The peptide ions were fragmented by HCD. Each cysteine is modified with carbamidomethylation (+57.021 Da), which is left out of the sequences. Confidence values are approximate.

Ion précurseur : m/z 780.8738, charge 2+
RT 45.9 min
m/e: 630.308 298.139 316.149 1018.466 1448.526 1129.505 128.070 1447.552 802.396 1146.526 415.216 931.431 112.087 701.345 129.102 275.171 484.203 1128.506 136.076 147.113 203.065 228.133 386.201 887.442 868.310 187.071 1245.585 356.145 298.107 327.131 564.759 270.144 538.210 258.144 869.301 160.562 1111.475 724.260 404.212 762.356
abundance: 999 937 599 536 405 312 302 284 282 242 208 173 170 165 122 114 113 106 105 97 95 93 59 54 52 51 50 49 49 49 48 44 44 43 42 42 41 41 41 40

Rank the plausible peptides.
DSLVQSETAPEEQK
Estimated confidence: 99%
Close rivals: none found

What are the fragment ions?
y1-H2O+ 129.10 | y1+ 147.11 | b2+ 203.07 | int(VQ) 228.13 | y2-NH3+ 258.14 | int(TAP) 270.14 | y2+ 275.17 | b3-H2O+ 298.14 | b3+ 316.15 | int(PEE) 356.15 | y3-H2O+ 386.20 | y3+ 404.21 | b4+ 415.22 | int(PEEQ) 484.20 | y10-H2O++ 564.76 | b6+ 630.31 | y6+ 701.35 | y7+ 802.40 | b9+ 931.43 | y9+ 1018.47 | y10-H2O+ 1128.51 | y10-NH3+ 1129.51 | y10+ 1146.53 | y11+ 1245.59

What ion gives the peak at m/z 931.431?
At m/z 931.431: b9+, corresponding to the first 9 residues (DSLVQSETA), charge 1+.

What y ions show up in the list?
y1, y2, y3, y6, y7, y9, y10 and y11.

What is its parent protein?
Leucine-rich repeat-containing protein 37B (LRRC37B, Q96QE4), residues 500 to 513.

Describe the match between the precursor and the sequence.
Expected m/z 780.8730; deviation +1.0 ppm.